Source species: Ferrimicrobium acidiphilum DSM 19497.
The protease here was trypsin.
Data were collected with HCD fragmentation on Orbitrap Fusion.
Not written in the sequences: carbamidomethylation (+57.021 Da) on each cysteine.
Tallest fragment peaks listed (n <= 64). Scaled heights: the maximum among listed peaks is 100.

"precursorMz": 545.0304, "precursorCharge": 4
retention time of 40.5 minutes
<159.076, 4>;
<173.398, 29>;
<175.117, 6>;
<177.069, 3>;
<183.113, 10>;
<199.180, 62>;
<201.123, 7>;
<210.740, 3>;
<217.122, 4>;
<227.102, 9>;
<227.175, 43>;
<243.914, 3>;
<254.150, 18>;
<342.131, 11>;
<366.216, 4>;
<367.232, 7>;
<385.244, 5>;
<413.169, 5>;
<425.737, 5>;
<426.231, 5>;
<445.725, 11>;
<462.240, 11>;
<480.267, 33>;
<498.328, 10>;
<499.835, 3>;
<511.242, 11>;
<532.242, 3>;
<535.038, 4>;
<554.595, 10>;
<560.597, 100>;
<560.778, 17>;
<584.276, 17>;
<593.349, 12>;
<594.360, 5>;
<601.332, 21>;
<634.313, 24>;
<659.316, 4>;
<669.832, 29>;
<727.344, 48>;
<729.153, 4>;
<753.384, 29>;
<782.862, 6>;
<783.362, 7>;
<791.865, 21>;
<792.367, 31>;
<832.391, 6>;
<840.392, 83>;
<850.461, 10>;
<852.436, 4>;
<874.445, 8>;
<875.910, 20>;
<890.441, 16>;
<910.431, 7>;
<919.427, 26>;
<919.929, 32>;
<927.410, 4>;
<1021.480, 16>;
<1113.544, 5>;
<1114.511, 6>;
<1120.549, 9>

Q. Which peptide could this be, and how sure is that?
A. LLLSAPEDAFVMHCLPAHR
Match confidence: secure, 99%

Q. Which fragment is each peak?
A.
y1 175.12
y4 480.27
y5 593.35
y6 753.38
y7 890.44
y7(2+) 445.73
y8 1021.48
y8(2+) 511.24
y9 1120.55
y9(2+) 560.78
y10(2+) 634.31
y11(2+) 669.83
y12(2+) 727.34
y13(2+) 791.87
y14(2+) 840.39
y14(3+) 560.60
y15(2+) 875.91
y15(3+) 584.28
y16(2+) 919.43
b2 227.18
b5 498.33
y13-H2O(2+) 782.86
a2 199.18
internal SA 159.08
internal LS-H2O 183.11
internal LS 201.12
internal PE 227.10
internal PED 342.13
internal LLSA 385.24
internal APED 413.17
y13-H2O(2+) isotope 783.36
y13(2+) isotope 792.37
y16(2+) isotope 919.93